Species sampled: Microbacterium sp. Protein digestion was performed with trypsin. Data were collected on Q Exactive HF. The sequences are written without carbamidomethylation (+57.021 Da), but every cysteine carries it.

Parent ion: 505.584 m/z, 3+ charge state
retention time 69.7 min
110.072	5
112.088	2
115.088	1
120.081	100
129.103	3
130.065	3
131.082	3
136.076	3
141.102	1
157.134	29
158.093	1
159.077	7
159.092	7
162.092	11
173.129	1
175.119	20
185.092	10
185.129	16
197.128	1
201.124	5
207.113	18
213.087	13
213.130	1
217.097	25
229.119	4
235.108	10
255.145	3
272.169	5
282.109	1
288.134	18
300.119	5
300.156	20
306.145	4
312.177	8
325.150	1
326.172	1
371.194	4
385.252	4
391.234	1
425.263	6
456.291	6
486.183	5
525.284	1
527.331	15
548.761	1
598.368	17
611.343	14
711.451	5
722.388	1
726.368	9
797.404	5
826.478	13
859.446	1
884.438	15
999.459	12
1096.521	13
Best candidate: FSALPDSADWLHR
Conf.: 0.99
Modifications: none | Formula: C69H99N19O20 | Calculated monoisotopic mass: 1513.7314 Da | Backbone bonds with an ion: 11 of 12 | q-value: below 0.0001 | Observed mass: 1513.730 Da | Residues whose order the peaks leave open: F1-S2
Fragment assignments:
110.07,imm H
112.09,imm R-NH3
120.08,imm F
131.08,internal-SA-CO
157.13,internal-AL-CO
158.09,y1-NH3
159.08,internal-SA
159.09,imm W
175.12,y1
185.09,internal-PD-CO
185.13,internal-AL
207.11,a2
213.09,internal-PD
217.10,b2-H2O
235.11,b2
282.11,internal-PDS-H2O
288.13,b3-H2O
300.12,internal-PDS
306.15,b3
312.18,y2
326.17,internal-LPD
425.26,y3
486.18,internal-PDSAD
548.76,y9++
611.34,y4
726.37,y5
797.40,y6
884.44,y7
999.46,y8
1096.52,y9